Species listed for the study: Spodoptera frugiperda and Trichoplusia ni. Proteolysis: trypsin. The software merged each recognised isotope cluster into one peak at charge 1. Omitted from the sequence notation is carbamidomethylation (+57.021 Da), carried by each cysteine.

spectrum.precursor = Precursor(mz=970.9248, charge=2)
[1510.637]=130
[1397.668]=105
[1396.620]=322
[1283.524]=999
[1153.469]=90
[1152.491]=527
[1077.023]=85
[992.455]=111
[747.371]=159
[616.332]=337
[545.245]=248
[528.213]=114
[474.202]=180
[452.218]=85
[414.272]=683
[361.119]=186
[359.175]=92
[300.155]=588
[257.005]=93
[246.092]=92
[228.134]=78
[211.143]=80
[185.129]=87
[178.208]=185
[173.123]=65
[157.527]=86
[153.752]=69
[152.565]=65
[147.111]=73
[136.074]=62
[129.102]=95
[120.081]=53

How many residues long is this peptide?
Residues: 17.

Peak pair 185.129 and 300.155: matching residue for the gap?
The peaks are 115.026 apart, matching aspartate (D) with residue mass 115.027.

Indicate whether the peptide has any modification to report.
The answer is no.

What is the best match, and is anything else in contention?
IADMNIMCNMMSDGPLK 99%

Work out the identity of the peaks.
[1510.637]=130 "y13"
[1397.668]=105 "n/a"
[1396.620]=322 "y12"
[1283.524]=999 "y11"
[1153.469]=90 "n/a"
[1152.491]=527 "y10"
[1077.023]=85 "n/a"
[992.455]=111 "y9"
[747.371]=159 "y7"
[616.332]=337 "y6"
[545.245]=248 "b5"
[528.213]=114 "b5-NH3"
[474.202]=180 "DMNI internal"
[452.218]=85 "n/a"
[414.272]=683 "y4"
[361.119]=186 "DMN internal"
[359.175]=92 "MNI internal"
[300.155]=588 "b3"
[257.005]=93 "n/a"
[246.092]=92 "MN internal"
[228.134]=78 "NI internal"
[211.143]=80 "PL internal"
[185.129]=87 "b2"
[178.208]=185 "n/a"
[173.123]=65 "n/a"
[157.527]=86 "n/a"
[153.752]=69 "n/a"
[152.565]=65 "n/a"
[147.111]=73 "y1"
[136.074]=62 "n/a"
[129.102]=95 "y1-H2O"
[120.081]=53 "n/a"